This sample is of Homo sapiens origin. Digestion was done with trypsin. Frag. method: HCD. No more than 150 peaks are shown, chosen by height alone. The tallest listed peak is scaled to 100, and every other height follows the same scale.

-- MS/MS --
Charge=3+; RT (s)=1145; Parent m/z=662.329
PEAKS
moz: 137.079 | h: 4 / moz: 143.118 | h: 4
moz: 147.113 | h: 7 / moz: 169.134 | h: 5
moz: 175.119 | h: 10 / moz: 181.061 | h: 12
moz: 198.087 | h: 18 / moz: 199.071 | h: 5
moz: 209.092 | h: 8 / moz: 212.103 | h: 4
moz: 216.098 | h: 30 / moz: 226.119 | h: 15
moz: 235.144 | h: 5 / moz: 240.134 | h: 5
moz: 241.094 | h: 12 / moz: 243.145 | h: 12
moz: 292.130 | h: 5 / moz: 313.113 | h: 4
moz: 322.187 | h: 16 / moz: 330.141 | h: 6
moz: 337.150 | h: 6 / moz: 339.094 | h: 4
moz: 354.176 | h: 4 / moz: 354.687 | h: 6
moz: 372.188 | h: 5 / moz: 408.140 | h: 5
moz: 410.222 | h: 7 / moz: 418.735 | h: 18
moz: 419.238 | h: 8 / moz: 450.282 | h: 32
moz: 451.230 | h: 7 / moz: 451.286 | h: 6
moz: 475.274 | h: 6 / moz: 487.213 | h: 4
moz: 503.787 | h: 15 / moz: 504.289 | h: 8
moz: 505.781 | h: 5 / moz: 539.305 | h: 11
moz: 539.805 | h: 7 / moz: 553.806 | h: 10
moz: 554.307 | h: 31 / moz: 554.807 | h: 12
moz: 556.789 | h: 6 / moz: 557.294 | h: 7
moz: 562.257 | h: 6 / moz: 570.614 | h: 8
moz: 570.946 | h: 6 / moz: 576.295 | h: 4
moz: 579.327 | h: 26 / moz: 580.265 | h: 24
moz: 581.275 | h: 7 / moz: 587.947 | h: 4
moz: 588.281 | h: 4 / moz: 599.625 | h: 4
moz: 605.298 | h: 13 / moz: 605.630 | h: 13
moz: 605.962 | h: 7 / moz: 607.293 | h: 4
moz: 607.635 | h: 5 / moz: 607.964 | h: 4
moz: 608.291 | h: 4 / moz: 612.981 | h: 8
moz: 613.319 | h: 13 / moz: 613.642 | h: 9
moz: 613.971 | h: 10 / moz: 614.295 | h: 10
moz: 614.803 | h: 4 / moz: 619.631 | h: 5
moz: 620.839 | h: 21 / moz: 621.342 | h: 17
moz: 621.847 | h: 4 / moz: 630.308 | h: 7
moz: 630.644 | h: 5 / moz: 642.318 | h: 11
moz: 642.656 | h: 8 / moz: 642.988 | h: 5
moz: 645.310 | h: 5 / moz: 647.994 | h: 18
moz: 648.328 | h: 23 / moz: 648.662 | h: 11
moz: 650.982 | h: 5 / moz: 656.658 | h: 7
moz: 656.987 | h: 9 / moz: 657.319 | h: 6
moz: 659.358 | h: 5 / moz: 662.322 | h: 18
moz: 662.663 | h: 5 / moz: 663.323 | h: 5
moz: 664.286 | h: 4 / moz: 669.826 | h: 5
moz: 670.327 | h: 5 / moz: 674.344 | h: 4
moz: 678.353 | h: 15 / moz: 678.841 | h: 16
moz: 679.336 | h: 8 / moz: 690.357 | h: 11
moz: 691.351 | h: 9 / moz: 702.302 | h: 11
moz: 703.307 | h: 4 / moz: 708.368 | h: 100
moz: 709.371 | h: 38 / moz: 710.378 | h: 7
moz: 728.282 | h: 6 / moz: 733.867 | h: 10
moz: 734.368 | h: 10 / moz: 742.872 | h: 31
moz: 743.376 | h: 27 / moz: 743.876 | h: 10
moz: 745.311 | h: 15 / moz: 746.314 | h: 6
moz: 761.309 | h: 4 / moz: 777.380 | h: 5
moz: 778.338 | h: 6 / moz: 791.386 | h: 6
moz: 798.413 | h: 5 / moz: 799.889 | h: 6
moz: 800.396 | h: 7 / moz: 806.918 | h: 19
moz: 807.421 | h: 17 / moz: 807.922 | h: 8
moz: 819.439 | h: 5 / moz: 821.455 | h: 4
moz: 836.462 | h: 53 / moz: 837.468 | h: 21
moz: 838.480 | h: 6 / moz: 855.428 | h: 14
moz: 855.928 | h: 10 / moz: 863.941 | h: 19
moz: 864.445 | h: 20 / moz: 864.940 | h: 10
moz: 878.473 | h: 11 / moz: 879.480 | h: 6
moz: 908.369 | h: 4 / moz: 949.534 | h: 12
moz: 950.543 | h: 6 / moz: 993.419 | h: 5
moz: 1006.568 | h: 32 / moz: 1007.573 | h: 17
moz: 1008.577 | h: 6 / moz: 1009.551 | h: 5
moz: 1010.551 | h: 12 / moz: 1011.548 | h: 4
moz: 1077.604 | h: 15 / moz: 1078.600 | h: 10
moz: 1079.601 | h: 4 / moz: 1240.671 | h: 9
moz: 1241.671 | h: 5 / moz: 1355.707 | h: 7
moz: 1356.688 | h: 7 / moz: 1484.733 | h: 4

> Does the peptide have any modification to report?
Yes. Modification entry: carbamylation on the N-terminus.

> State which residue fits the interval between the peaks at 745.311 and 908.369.
The observed gap, 163.058, agrees with the residue mass of tyrosine (Y), 163.063.

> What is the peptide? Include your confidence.
(+43.01)-SQNKEDYAGLKEEFRK - 99%

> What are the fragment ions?
708.368 → y5
836.462 → y6
709.371 → y5 isotope
450.282 → y3
1006.568 → y8
742.872 → y12++
743.376 → y12++ isotope
579.327 → y4
837.468 → y6 isotope
620.839 → y10++
864.445 → y14++ isotope
863.941 → y14++
806.918 → y13++
418.735 → y6++
1007.573 → y8 isotope
807.421 → y13++ isotope
621.342 → y10++ isotope
678.353 → y11++
1077.604 → y9
503.787 → y8++
745.311 → b6
855.428 → y14-NH3++
241.094 → b2-H2O
243.145 → int NK
539.305 → y9++
690.357 → y5-H2O
734.368 → y12-H2O++ isotope
733.867 → y12-H2O++
864.940 → y14++ 2nd isotope
1078.600 → y9 isotope
855.928 → y14-NH3++ isotope
743.876 → y12++ 2nd isotope
1240.671 → y10
656.987 → precursor-NH3+++ isotope
807.922 → y13++ 2nd isotope
504.289 → y8++ isotope
419.238 → y6++ isotope
410.222 → y6-NH3++
539.805 → y9++ isotope
630.308 → b11-H2O++
656.658 → precursor-NH3+++
1355.707 → y11
710.378 → y5 2nd isotope
147.113 → y1
475.274 → y7++
451.286 → y3 isotope
354.687 → y5++
657.319 → precursor-NH3+++ 2nd isotope
728.282 → b6-NH3
746.314 → b6 isotope
1008.577 → y8 2nd isotope
292.130 → int YAG
798.413 → y13-NH3++
408.140 → int EDY
819.439 → y6-NH3
1241.671 → y10 isotope
372.188 → int NKE
908.369 → b7
1079.601 → y9 2nd isotope
576.295 → y14+++
1484.733 → y12
487.213 → int NKED
621.847 → y10++ 2nd isotope
354.176 → int NKE-H2O